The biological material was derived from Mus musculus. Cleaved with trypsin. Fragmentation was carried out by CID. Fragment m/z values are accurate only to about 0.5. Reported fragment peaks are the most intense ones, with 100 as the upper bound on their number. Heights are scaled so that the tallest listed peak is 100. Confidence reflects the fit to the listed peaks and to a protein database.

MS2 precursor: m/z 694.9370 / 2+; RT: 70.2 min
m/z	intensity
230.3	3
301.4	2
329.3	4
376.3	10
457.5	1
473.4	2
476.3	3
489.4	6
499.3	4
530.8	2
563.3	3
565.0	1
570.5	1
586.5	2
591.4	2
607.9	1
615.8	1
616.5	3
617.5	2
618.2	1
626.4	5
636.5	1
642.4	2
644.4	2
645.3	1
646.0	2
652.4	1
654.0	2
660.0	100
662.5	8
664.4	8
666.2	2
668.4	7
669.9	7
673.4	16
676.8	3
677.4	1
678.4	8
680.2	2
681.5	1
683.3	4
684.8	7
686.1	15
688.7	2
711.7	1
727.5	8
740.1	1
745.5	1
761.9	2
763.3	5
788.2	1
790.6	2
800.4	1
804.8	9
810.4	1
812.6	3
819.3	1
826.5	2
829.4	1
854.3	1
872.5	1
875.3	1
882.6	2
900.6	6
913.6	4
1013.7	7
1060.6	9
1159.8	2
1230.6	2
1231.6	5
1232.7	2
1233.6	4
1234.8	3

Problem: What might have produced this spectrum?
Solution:
1) (+229.16)-VFSVTHIK(+229.16) 0.99

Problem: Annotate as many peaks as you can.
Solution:
376.3 → y1
489.4 → y2
626.4 → y3
727.5 → y4
913.6 → y6
1060.6 → y7
329.3 → b1
476.3 → b2
563.3 → b3
662.5 → b4
900.6 → b6
1013.7 → b7
644.4 → b4-H2O
686.1 → precursor-H2O++

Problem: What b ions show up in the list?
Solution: b1, b2, b3, b4, b6 and b7.

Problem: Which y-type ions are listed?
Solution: y1, y2, y3, y4, y6 and y7.

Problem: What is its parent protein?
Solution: Synaptic vesicle glycoprotein 2A (Sv2a, Q9JIS5), residues 391 to 398.